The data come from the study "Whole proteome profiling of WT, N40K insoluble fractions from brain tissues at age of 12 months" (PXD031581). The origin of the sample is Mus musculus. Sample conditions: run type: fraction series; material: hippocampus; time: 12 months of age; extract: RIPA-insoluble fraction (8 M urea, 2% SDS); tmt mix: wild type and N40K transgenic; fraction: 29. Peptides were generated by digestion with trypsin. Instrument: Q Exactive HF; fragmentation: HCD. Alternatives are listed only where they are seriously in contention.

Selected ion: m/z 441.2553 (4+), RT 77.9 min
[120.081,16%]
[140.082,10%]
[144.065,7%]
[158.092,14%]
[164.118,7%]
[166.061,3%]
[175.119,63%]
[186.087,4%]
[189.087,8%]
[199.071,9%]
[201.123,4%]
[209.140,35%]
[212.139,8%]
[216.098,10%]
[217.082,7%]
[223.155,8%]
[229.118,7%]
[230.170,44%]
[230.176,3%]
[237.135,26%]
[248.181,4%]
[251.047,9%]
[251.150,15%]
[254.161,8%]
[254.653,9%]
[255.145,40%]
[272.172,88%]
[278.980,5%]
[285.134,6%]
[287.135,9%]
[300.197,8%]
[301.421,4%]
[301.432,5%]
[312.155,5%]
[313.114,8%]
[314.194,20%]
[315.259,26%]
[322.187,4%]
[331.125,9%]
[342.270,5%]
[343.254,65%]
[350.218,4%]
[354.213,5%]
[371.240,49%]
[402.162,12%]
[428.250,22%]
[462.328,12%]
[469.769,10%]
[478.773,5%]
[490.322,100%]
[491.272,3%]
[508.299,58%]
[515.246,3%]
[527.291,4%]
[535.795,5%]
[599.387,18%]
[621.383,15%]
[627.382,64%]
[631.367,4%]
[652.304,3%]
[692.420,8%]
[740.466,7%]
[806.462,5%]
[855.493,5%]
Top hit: (+229.16)-IFHIDTNALHVPR (firm, 99%)
Molecular formula: C78[13C]4H129N22[15N]O20 | Explained intensity: 91% | Bond coverage: 12 of 12 | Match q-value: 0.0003 | Precursor neutral mass: 1760.992 Da
Ion assignments: {"b2+": 490.322, "y2+": 272.172, "b1+": 343.254, "b3+": 627.382, "y1+": 175.119, "y4+": 508.299, "y3+": 371.240, "tag ion": 230.170, "y2-NH3+": 255.145, "HV-CO internal": 209.140, "HV internal": 237.135, "a1+": 315.259, "b5++": 428.250, "b3++": 314.194, "a3+": 599.387, "imm F": 120.081, "HI internal": 251.150, "y5+": 621.383, "y1-NH3+": 158.092, "DTNA internal": 402.162, "a2+": 462.328, "TN internal": 216.098, "b6-H2O++": 469.769, "DTN internal": 331.125, "y4++": 254.653, "DT-H2O internal": 199.071, "TNA internal": 287.135, "y2-H2O+": 254.161, "y6+": 692.420, "HI-CO internal": 223.155, "DTN-H2O internal": 313.114, "DT-CO internal": 189.087, "ID internal": 229.118, "DT internal": 217.082, "b4+": 740.466, "FH internal": 285.134, "b7++": 535.795, "y3-NH3+": 354.213, "b6++": 478.773, "y7+": 806.462, "b5+": 855.493, "LHV internal": 350.218, "ALH internal": 322.187, "NA internal": 186.087, "ID-CO internal": 201.123, "y4-NH3+": 491.272}